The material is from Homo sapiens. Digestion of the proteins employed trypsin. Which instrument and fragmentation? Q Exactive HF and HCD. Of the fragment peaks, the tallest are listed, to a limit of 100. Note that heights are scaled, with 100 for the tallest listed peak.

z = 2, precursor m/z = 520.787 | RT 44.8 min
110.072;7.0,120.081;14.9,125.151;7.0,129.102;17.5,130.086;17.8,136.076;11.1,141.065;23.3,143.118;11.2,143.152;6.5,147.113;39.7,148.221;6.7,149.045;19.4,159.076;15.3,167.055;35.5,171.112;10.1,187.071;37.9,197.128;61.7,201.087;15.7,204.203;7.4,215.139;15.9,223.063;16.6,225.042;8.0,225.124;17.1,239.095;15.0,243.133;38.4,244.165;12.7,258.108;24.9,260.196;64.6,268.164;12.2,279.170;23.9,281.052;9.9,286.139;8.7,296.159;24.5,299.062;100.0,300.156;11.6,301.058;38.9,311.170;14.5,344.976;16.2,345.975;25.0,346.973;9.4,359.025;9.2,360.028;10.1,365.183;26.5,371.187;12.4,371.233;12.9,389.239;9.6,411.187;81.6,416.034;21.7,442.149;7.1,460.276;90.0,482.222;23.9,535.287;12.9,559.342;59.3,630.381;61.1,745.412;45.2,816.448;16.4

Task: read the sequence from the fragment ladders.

Charge 2+ and m/z 520.787 put the neutral mass of the precursor at 1039.559 Da.

The y-ion series, read from the C-terminus, with a start of 19.018 (water plus a proton):
y1 147.113: +128.095 = K
y2 260.196: +113.083 = L/I
y3 389.239: +129.043 = E
y4 460.276: +71.037 = A
y5 559.342: +99.066 = V
y6 630.381: +71.039 = A
y7 745.412: +115.031 = D
y8 816.448: +71.036 = A
The whole peptide (MH+) lies 224.12 above the last y ion, matching a stretch that the mass alone does not identify

b fragments, read from the N-terminus, starting with one proton (1.007):
b(n) 225.124: +224.117 = a stretch that the mass alone does not identify
b(n) 296.159: +71.035 = A
b(n) 411.187: +115.028 = D
b(n) 482.222: +71.035 = A

Result: [gap 224.117]ADAVAELK, incomplete where a mass is shown. I and L are not distinguished.

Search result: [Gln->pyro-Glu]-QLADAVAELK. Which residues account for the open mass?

Gap 224.117 -> [Gln->pyro-Glu]-QL (224.116)
The whole peptide comes to 1039.555 Da, against 1039.559 measured.

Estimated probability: 99%
Identified fragments: 147.113 = y1 | 260.196 = y2 | 389.239 = y3 | 460.276 = y4 | 559.342 = y5 | 630.381 = y6 | 745.412 = y7 | 816.448 = y8 | 225.124 = b2 | 296.159 = b3 | 411.187 = b4 | 482.222 = b5 | 129.102 = y1-H2O | 130.086 = y1-NH3 | 371.233 = y3-H2O | 197.128 = a2 | 268.164 = a3 | 143.118 = internal AV-CO | 159.076 = internal AD-CO | 171.112 = internal AV | 187.071 = internal AD | 201.087 = internal AE | 215.139 = internal EL-CO | 243.133 = internal EL | 258.108 = internal ADA | 286.139 = internal DAV | 300.156 = internal LAD